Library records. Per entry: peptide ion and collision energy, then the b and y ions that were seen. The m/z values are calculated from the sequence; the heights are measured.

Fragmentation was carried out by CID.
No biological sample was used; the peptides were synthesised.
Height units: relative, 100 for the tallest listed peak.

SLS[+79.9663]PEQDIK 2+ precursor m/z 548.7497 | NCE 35
productMz 201.123; abundance 37; ann b2
productMz 260.197; abundance 39; ann y2
productMz 365.193; abundance 4; ann y6²⁺
productMz 368.122; abundance 31; ann b3
productMz 375.224; abundance 15; ann y3
productMz 448.692; abundance 13; ann y7²⁺
productMz 465.174; abundance 6; ann b4
productMz 503.282; abundance 14; ann y4
productMz 505.234; abundance 14; ann y8²⁺
productMz 594.217; abundance 3; ann b5
productMz 632.325; abundance 8; ann y5
productMz 722.276; abundance 4; ann b6
productMz 729.378; abundance 89; ann y6
productMz 837.303; abundance 24; ann b7
productMz 896.376; abundance 100; ann y7
productMz 950.387; abundance 8; ann b8

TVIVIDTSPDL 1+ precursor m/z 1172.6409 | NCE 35
productMz 344.182; abundance 4; ann y3
productMz 413.276; abundance 7; ann b4
productMz 431.214; abundance 2; ann y4
productMz 526.360; abundance 11; ann b5
productMz 532.261; abundance 1; ann y5
productMz 641.387; abundance 13; ann b6
productMz 647.288; abundance 6; ann y6
productMz 742.435; abundance 25; ann b7
productMz 760.372; abundance 18; ann y7
productMz 829.467; abundance 100; ann b8
productMz 859.441; abundance 12; ann y8
productMz 972.525; abundance 11; ann y9
productMz 1041.546; abundance 8; ann b10

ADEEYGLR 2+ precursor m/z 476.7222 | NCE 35
productMz 175.119; abundance 29; ann y1
productMz 187.071; abundance 32; ann b2
productMz 254.648; abundance 3; ann y4²⁺
productMz 288.203; abundance 16; ann y2
productMz 316.114; abundance 17; ann b3
productMz 319.169; abundance 2; ann y5²⁺
productMz 345.224; abundance 82; ann y3
productMz 383.690; abundance 28; ann y6²⁺
productMz 441.204; abundance 13; ann y7²⁺
productMz 445.157; abundance 40; ann b4
productMz 508.288; abundance 100; ann y4
productMz 608.220; abundance 32; ann b5
productMz 637.330; abundance 53; ann y5
productMz 665.241; abundance 10; ann b6
productMz 766.373; abundance 77; ann y6
productMz 778.325; abundance 19; ann b7
productMz 881.400; abundance 4; ann y7

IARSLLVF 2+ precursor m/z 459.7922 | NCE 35
productMz 166.086; abundance 42; ann y1
productMz 185.128; abundance 2; ann b2
productMz 265.155; abundance 19; ann y2
productMz 327.719; abundance 3; ann b6²⁺
productMz 341.230; abundance 4; ann b3
productMz 377.253; abundance 44; ann b7²⁺
productMz 428.262; abundance 1; ann b4
productMz 541.346; abundance 7; ann b5
productMz 654.430; abundance 38; ann b6
productMz 734.456; abundance 3; ann y6
productMz 753.498; abundance 100; ann b7

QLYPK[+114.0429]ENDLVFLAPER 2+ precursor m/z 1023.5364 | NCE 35
productMz 401.214; abundance 17; ann y3
productMz 405.213; abundance 2; ann b3
productMz 472.251; abundance 18; ann y4
productMz 472.782; abundance 2; ann y8²⁺
productMz 585.336; abundance 6; ann y5
productMz 732.404; abundance 24; ann y6
productMz 821.433; abundance 100; ann y13²⁺
productMz 831.472; abundance 5; ann y7
productMz 902.965; abundance 27; ann y14²⁺
productMz 944.556; abundance 6; ann y8
productMz 959.507; abundance 1; ann y15²⁺
productMz 1059.583; abundance 2; ann y9
productMz 1173.626; abundance 5; ann y10
productMz 1302.669; abundance 6; ann y11
productMz 1314.669; abundance 2; ann b10
productMz 1461.737; abundance 1; ann b11
productMz 1544.807; abundance 1; ann y12
productMz 1574.821; abundance 3; ann b12
productMz 1641.859; abundance 10; ann y13
productMz 1645.858; abundance 4; ann b13
productMz 1804.923; abundance 1; ann y14

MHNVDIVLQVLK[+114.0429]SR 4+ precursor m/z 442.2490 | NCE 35
productMz 175.119; abundance 2; ann y1
productMz 241.613; abundance 2; ann b4²⁺
productMz 252.648; abundance 4; ann y3²⁺
productMz 262.151; abundance 6; ann y2
productMz 269.107; abundance 2; ann b2
productMz 299.126; abundance 27; ann b5²⁺
productMz 309.190; abundance 6; ann y4²⁺
productMz 319.866; abundance 7; ann y7³⁺
productMz 352.889; abundance 37; ann y8³⁺
productMz 355.668; abundance 19; ann b6²⁺
productMz 358.724; abundance 6; ann y5²⁺
productMz 383.150; abundance 6; ann b3
productMz 390.584; abundance 38; ann y9³⁺
productMz 405.202; abundance 19; ann b7²⁺
productMz 422.754; abundance 17; ann y6²⁺
productMz 428.926; abundance 6; ann y10³⁺
productMz 461.744; abundance 7; ann b8²⁺
productMz 479.296; abundance 100; ann y7²⁺
productMz 482.218; abundance 7; ann b4
productMz 499.963; abundance 1; ann y12³⁺
productMz 502.282; abundance 3; ann b12³⁺
productMz 504.289; abundance 11; ann y3
productMz 525.774; abundance 4; ann b9²⁺
productMz 528.830; abundance 81; ann y8²⁺
productMz 545.649; abundance 2; ann y13³⁺
productMz 575.308; abundance 8; ann b10²⁺
productMz 585.372; abundance 43; ann y9²⁺
productMz 597.245; abundance 30; ann b5
productMz 617.373; abundance 7; ann y4
productMz 631.850; abundance 2; ann b11²⁺
productMz 642.885; abundance 6; ann y10²⁺
productMz 710.329; abundance 26; ann b6
productMz 716.441; abundance 8; ann y5
productMz 809.397; abundance 4; ann b7
productMz 844.500; abundance 1; ann y6

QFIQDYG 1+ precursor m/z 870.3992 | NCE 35
productMz 276.134; abundance 3; ann b2
productMz 354.130; abundance 1; ann y3
productMz 389.218; abundance 19; ann b3
productMz 482.188; abundance 25; ann y4
productMz 517.277; abundance 18; ann b4
productMz 595.272; abundance 22; ann y5
productMz 632.304; abundance 34; ann b5
productMz 742.341; abundance 1; ann y6
productMz 795.367; abundance 100; ann b6

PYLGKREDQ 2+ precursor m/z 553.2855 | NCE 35
productMz 261.123; abundance 35; ann b2
productMz 262.103; abundance 5; ann y2
productMz 366.685; abundance 2; ann y6²⁺
productMz 374.207; abundance 11; ann b3
productMz 423.227; abundance 18; ann y7²⁺
productMz 431.229; abundance 5; ann b4
productMz 480.251; abundance 100; ann b8²⁺
productMz 504.759; abundance 27; ann y8²⁺
productMz 547.247; abundance 9; ann y4
productMz 675.342; abundance 5; ann y5
productMz 715.425; abundance 9; ann b6
productMz 732.363; abundance 46; ann y6
productMz 844.468; abundance 4; ann b7
productMz 845.448; abundance 53; ann y7
productMz 959.495; abundance 17; ann b8
productMz 1008.511; abundance 6; ann y8

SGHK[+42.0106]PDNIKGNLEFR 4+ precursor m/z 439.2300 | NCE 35
productMz 175.119; abundance 4; ann y1
productMz 226.119; abundance 2; ann y3²⁺
productMz 275.143; abundance 3; ann b5²⁺
productMz 282.120; abundance 2; ann b3
productMz 282.661; abundance 10; ann y4²⁺
productMz 322.187; abundance 100; ann y2
productMz 332.656; abundance 50; ann b6²⁺
productMz 359.521; abundance 1; ann b10³⁺
productMz 364.205; abundance 1; ann y9³⁺
productMz 389.678; abundance 7; ann b7²⁺
productMz 397.535; abundance 3; ann b11³⁺
productMz 402.547; abundance 1; ann y10³⁺
productMz 432.240; abundance 14; ann y7²⁺
productMz 446.220; abundance 3; ann b8²⁺
productMz 451.230; abundance 46; ann y3
productMz 452.225; abundance 27; ann b4
productMz 478.244; abundance 23; ann b13³⁺
productMz 488.782; abundance 16; ann y8²⁺
productMz 491.600; abundance 10; ann y12³⁺
productMz 510.267; abundance 3; ann b9²⁺
productMz 527.267; abundance 1; ann b14³⁺
productMz 537.286; abundance 18; ann y13³⁺
productMz 538.778; abundance 4; ann b10²⁺
productMz 545.804; abundance 60; ann y9²⁺
productMz 549.278; abundance 1; ann b5
productMz 556.294; abundance 6; ann y14³⁺
productMz 564.314; abundance 6; ann y4
productMz 595.799; abundance 25; ann b11²⁺
productMz 603.317; abundance 11; ann y10²⁺
productMz 651.844; abundance 4; ann y11²⁺
productMz 652.341; abundance 45; ann b12²⁺
productMz 664.305; abundance 3; ann b6
productMz 735.378; abundance 4; ann y6
productMz 778.348; abundance 2; ann b7
productMz 891.432; abundance 4; ann b8

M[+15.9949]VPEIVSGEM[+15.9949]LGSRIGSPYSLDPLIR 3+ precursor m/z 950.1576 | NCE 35
productMz 498.340; abundance 13; ann y4
productMz 537.303; abundance 4; ann y9²⁺
productMz 586.291; abundance 3; ann b5
productMz 613.367; abundance 3; ann y5
productMz 685.359; abundance 3; ann b6
productMz 726.451; abundance 3; ann y6
productMz 759.868; abundance 5; ann b14²⁺
productMz 772.391; abundance 3; ann b7
productMz 787.438; abundance 6; ann y14²⁺
productMz 813.483; abundance 3; ann y7
productMz 815.949; abundance 3; ann y15²⁺
productMz 816.410; abundance 9; ann b15²⁺
productMz 829.412; abundance 2; ann b8
productMz 844.921; abundance 3; ann b16²⁺
productMz 872.491; abundance 3; ann y16²⁺
productMz 888.437; abundance 10; ann b17²⁺
productMz 936.963; abundance 1; ann b18²⁺
productMz 976.546; abundance 2; ann y8
productMz 1010.530; abundance 2; ann y18²⁺
productMz 1018.495; abundance 2; ann b19²⁺
productMz 1039.041; abundance 9; ann y19²⁺
productMz 1062.011; abundance 2; ann b20²⁺
productMz 1073.599; abundance 13; ann y9
productMz 1082.557; abundance 18; ann y20²⁺
productMz 1118.553; abundance 4; ann b21²⁺
productMz 1132.091; abundance 18; ann y21²⁺
productMz 1160.631; abundance 6; ann y10
productMz 1176.067; abundance 6; ann b22²⁺
productMz 1188.633; abundance 7; ann y22²⁺
productMz 1217.652; abundance 7; ann y11
productMz 1218.574; abundance 5; ann b11
productMz 1224.593; abundance 1; ann b23²⁺
productMz 1253.155; abundance 2; ann y23²⁺
productMz 1275.596; abundance 3; ann b12
productMz 1301.681; abundance 100; ann y24²⁺
productMz 1330.737; abundance 2; ann y12
productMz 1337.677; abundance 3; ann b25²⁺

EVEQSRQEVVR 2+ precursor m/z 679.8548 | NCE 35
productMz 229.118; abundance 3; ann b2
productMz 274.187; abundance 9; ann y2
productMz 358.161; abundance 2; ann b3
productMz 373.256; abundance 43; ann y3
productMz 393.733; abundance 5; ann y6²⁺
productMz 429.209; abundance 2; ann b7²⁺
productMz 437.249; abundance 6; ann y7²⁺
productMz 486.219; abundance 1; ann b4
productMz 493.731; abundance 5; ann b8²⁺
productMz 501.278; abundance 100; ann y8²⁺
productMz 502.298; abundance 19; ann y4
productMz 543.265; abundance 6; ann b9²⁺
productMz 565.799; abundance 11; ann y9²⁺
productMz 615.333; abundance 93; ann y10²⁺
productMz 630.357; abundance 39; ann y5
productMz 729.353; abundance 11; ann b6
productMz 857.411; abundance 27; ann b7
productMz 873.490; abundance 2; ann y7
productMz 986.454; abundance 49; ann b8
productMz 1085.522; abundance 26; ann b9
productMz 1184.591; abundance 50; ann b10

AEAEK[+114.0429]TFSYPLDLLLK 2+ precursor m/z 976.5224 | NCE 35
productMz 373.281; abundance 8; ann y3
productMz 401.167; abundance 4; ann b4
productMz 486.365; abundance 18; ann y4
productMz 487.800; abundance 5; ann y8²⁺
productMz 489.730; abundance 2; ann b8²⁺
productMz 601.392; abundance 8; ann y5
productMz 643.305; abundance 22; ann b5
productMz 655.374; abundance 2; ann y11²⁺
productMz 714.476; abundance 3; ann y6
productMz 733.844; abundance 1; ann b12²⁺
productMz 744.352; abundance 18; ann b6
productMz 776.443; abundance 17; ann y12²⁺
productMz 790.386; abundance 2; ann b13²⁺
productMz 811.529; abundance 100; ann y7
productMz 840.964; abundance 13; ann y13²⁺
productMz 846.928; abundance 3; ann b14²⁺
productMz 876.483; abundance 13; ann y14²⁺
productMz 891.421; abundance 22; ann b7
productMz 903.470; abundance 1; ann b15²⁺
productMz 941.004; abundance 7; ann y15²⁺
productMz 1061.624; abundance 63; ann y9
productMz 1141.516; abundance 38; ann b9
productMz 1208.693; abundance 59; ann y10
productMz 1309.740; abundance 70; ann y11
productMz 1351.653; abundance 3; ann b11
productMz 1466.680; abundance 7; ann b12
productMz 1551.878; abundance 5; ann y12
productMz 1579.764; abundance 5; ann b13
productMz 1692.848; abundance 6; ann b14
productMz 1805.932; abundance 4; ann b15

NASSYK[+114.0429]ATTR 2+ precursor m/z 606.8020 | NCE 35
productMz 175.119; abundance 6; ann y1
productMz 186.087; abundance 9; ann b2
productMz 273.119; abundance 7; ann b3
productMz 276.167; abundance 13; ann y2
productMz 345.698; abundance 4; ann y5²⁺
productMz 360.151; abundance 3; ann b4
productMz 377.214; abundance 24; ann y3
productMz 383.180; abundance 2; ann b6²⁺
productMz 427.230; abundance 12; ann y6²⁺
productMz 448.251; abundance 46; ann y4
productMz 469.222; abundance 8; ann b8²⁺
productMz 470.746; abundance 18; ann y7²⁺
productMz 514.262; abundance 95; ann y8²⁺
productMz 519.746; abundance 4; ann b9²⁺
productMz 523.215; abundance 8; ann b5
productMz 549.781; abundance 100; ann y9²⁺
productMz 690.389; abundance 35; ann y5
productMz 765.353; abundance 16; ann b6
productMz 836.390; abundance 11; ann b7
productMz 853.453; abundance 33; ann y6
productMz 937.437; abundance 7; ann b8
productMz 940.485; abundance 51; ann y7
productMz 1027.517; abundance 40; ann y8
productMz 1038.485; abundance 10; ann b9

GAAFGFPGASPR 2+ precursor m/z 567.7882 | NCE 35
productMz 200.103; abundance 3; ann b3
productMz 272.172; abundance 7; ann y2
productMz 292.661; abundance 2; ann y6²⁺
productMz 347.171; abundance 8; ann b4
productMz 359.204; abundance 16; ann y3
productMz 394.706; abundance 1; ann y8²⁺
productMz 404.193; abundance 7; ann b5
productMz 430.241; abundance 2; ann y4
productMz 468.240; abundance 14; ann y9²⁺
productMz 487.262; abundance 4; ann y5
productMz 503.759; abundance 15; ann y10²⁺
productMz 539.277; abundance 7; ann y11²⁺
productMz 551.261; abundance 70; ann b6
productMz 584.315; abundance 100; ann y6
productMz 648.314; abundance 3; ann b7
productMz 705.336; abundance 3; ann b8
productMz 731.383; abundance 15; ann y7
productMz 776.373; abundance 13; ann b9
productMz 788.405; abundance 36; ann y8
productMz 863.405; abundance 8; ann b10
productMz 935.473; abundance 4; ann y9